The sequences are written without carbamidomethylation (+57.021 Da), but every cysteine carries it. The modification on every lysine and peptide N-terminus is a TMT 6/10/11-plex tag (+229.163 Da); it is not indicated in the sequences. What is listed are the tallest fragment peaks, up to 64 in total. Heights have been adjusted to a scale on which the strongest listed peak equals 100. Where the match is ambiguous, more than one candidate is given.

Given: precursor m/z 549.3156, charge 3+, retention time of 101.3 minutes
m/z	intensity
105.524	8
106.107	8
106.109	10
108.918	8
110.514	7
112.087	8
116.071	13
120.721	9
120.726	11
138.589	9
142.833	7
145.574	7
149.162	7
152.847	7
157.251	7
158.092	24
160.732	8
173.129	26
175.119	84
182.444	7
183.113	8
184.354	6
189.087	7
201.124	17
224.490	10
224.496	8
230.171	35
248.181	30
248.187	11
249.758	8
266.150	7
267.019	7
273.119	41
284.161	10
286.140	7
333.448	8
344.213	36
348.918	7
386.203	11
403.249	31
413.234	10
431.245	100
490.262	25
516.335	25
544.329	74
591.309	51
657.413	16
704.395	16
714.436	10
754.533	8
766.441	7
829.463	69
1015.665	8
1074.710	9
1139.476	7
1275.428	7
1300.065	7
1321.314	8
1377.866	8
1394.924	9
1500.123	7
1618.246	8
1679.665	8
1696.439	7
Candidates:
#1 NSILGDILTSIDR (0.99)
Molecular formula: C68[13C]4H125N18[15N]O24
Mass error: +0.0 ppm
Cleavages seen: 11 of 12
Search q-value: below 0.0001
Peak labels: imm R-NH3 112.087 | y2²⁺ 145.574 | y1-NH3 158.092 | internal SI-CO 173.129 | y1 175.119 | internal SI-H2O 183.113 | internal TS 189.087 | internal SI 201.124 | whole tag 230.171 | y2-NH3 273.119 | internal LGD 286.140 | b1 344.213 | y3-NH3 386.203 | a2 403.249 | b2-H2O 413.234 | b2 431.245 | y4 490.262 | a3 516.335 | b3 544.329 | y5 591.309 | b4 657.413 | y6 704.395 | b5 714.436 | b6 829.463

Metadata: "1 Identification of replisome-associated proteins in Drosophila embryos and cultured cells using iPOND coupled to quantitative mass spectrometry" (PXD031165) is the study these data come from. The origin of the sample is Drosophila melanogaster. Sample conditions: material: whole embryos; time: 3-5 h after egg laying (post-MZT); extract: iPOND streptavidin pull-down of EdU-labelled nascent chromatin; multiplexed conditions: EdU pulse and thymidine chase replicates. Protease: trypsin. Precursor fragmentation: HCD.